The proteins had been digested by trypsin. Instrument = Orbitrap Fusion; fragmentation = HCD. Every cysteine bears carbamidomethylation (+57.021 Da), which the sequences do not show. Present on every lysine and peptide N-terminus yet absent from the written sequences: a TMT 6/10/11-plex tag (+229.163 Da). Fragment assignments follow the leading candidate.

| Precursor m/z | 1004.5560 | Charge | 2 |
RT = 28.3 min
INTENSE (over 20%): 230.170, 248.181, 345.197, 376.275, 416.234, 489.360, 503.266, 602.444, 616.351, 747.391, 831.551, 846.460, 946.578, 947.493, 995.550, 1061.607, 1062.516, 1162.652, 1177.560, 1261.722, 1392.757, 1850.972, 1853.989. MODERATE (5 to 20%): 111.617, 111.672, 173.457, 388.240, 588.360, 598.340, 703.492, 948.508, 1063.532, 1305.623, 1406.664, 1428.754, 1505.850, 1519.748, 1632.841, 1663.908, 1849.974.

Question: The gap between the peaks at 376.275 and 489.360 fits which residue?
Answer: Gap: 113.085 | Match: leucine or isoleucine (L/I) | Residue mass: 113.084

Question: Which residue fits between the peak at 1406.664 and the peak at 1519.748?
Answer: They sit 113.084 apart, and that matches leucine or isoleucine (L/I) (residue mass 113.084).

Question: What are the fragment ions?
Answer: 230.170: cleaved tag, 345.197: b1, 376.275: y1, 388.240: a2, 416.234: b2, 489.360: y2, 503.266: b3, 598.340: b4-H2O, 602.444: y3, 616.351: b4, 703.492: y4, 747.391: b5, 831.551: y6, 846.460: b6, 946.578: y7, 995.550: prec-H2O^2, 1061.607: y8, 1162.652: y9, 1177.560: b9, 1261.722: y10, 1305.623: b11, 1392.757: y11, 1406.664: b12, 1505.850: y12, 1519.748: b13, 1632.841: b14, 1663.908: y14

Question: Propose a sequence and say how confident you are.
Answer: DASLMVTN[Deamidated]DGATILK (prob. 99%)

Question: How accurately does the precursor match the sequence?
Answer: The calculated m/z comes out at 1004.5555, for an error of +0.5 ppm.

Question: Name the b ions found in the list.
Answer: b1, b2, b3, b4, b5, b6, b9, b11, b12, b13 and b14.

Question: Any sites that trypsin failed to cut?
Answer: None.